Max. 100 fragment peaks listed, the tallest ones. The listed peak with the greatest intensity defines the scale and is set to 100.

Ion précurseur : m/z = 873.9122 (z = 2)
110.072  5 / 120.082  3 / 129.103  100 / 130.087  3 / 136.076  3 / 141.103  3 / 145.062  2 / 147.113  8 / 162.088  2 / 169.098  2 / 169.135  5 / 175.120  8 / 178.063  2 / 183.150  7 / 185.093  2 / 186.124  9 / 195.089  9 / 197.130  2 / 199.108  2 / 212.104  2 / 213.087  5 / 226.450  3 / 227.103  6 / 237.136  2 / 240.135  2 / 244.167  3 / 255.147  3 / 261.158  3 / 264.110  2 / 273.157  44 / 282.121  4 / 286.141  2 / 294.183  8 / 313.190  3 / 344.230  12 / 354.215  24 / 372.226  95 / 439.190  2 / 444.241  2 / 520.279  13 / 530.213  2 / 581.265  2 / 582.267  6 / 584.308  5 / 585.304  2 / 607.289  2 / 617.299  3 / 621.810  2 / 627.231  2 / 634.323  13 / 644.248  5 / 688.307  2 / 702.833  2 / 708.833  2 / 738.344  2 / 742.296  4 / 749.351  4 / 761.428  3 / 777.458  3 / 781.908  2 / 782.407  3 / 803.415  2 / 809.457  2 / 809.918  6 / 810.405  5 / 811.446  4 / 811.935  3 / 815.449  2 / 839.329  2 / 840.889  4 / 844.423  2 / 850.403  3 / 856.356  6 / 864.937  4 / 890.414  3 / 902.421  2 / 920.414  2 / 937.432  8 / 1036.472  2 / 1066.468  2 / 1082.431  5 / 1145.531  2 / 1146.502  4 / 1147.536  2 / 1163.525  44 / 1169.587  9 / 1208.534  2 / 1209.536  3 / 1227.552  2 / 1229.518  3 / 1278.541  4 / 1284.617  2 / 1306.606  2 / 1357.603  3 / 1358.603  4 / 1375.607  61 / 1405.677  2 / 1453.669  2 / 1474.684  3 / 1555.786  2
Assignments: 147.113 is y1, 294.183 is y2, 520.279 is y4, 634.323 is y5, 749.351 is y6, 850.403 is y7, 937.432 is y8, 1066.468 is y9, 1163.525 is y10, 582.267 is y10 2+, 1278.541 is y11, 1375.607 is y12, 688.307 is y12 2+, 1474.684 is y13, 145.062 is b2, 273.157 is b3, 372.226 is b4, 584.308 is b6, 810.405 is b8, 1227.552 is b12, 129.103 is y1-H2O, 130.087 is y1-NH3, 617.299 is y5-NH3, 920.414 is y8-NH3, 1146.502 is y10-NH3, 1357.603 is y12-H2O, 255.147 is b3-H2O, 354.215 is b4-H2O, 1209.536 is b12-H2O, 1306.606 is b13-H2O, 344.230 is a4, 782.407 is a8, 169.135 is int VP-CO, 185.093 is int PD-CO, 186.124 is int GK, 197.130 is int VP, 199.108 is int PE-CO, 212.104 is int NP, 213.087 is int PD, 227.103 is int PE, 530.213 is int PESTD, 120.082 is imm. F, 1358.603 is y12-H2O isotope
Peptide: SGKVPDPESTDNPEFK
Assignment confidence: firm
PTMs: none
Calculated monoisotopic mass: 1745.8108 Da
Share of listed intensity explained: 75%
Order not shown by the fragments: S1-G2, P13-E14

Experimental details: The protein sample was treated with trypsin for digestion. Fragmented by HCD.